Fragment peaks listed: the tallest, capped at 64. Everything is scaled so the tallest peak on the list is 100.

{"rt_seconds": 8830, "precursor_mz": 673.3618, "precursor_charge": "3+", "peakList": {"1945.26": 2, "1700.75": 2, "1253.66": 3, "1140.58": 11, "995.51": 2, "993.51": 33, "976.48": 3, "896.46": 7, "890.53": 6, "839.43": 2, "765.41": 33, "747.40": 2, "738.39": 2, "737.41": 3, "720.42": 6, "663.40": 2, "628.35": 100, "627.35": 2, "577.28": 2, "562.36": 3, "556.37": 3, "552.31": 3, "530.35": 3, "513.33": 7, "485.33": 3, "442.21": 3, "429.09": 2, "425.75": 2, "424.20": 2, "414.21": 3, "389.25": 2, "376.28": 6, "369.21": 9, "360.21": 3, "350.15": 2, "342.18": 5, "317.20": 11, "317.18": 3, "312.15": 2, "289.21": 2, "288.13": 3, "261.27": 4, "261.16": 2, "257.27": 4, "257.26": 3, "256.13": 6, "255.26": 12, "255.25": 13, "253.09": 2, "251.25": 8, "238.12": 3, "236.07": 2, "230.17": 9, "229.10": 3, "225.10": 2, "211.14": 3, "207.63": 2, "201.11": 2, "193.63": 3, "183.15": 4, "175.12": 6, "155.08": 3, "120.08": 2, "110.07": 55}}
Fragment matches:
- 175.12: y1
- 389.25: y3
- 552.31: y4
- 738.39: y5
- 839.43: y6
- 896.46: y7
- 993.51: y8
- 1140.58: y9
- 1253.66: y10
- 317.20: b1
- 513.33: b3
- 628.35: b4
- 765.41: b5
- 747.40: b5-H2O
- 289.21: a1
- 485.33: a3
- 737.41: a5
- 155.08: int PG
- 225.10: int DH-CO
- 238.12: int PGT-H2O
- 253.09: int DH
- 256.13: int PGT
- 261.16: int LF
- 288.13: int TW
- 312.15: int PVD
- 350.15: int WY
- 442.21: int PGTW
- 110.07: Imm-H
- 120.08: Imm-F
- 230.17: intact tag
Matches: {"(tmt)-SPVDHLFPGTWYLTR": "99%"}
PTMs: a TMT 6/10/11-plex tag on the N-terminus | Chemical formula: C93[13C]4H141N22[15N]O24 | Calculated mass: 2017.0624 Da | Intensity explained: 71% | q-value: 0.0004 | Protein match: Hydroxymethylglutaryl-CoA synthase (A0A3Q2EHD3) | Protein positions: 483-497 | Measured neutral mass: 2017.064 Da | Residues whose order the peaks leave open: P2-V3, L13-T14

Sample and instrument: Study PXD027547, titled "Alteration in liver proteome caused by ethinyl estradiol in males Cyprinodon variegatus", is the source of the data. The sample was sourced from Cyprinodon variegatus. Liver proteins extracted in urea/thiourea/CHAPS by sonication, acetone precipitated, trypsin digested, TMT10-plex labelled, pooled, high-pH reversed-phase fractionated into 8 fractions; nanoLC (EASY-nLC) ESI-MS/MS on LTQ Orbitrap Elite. The sample: run type: fraction series; material: liver; sex: male; TMT mix: 5 ethinyl estradiol 100 ng/L pools and 5 solvent control (DMSO) pools; time: 7 days exposure. Proteolytic enzyme: trypsin. MS/MS acquired on LTQ Orbitrap Elite.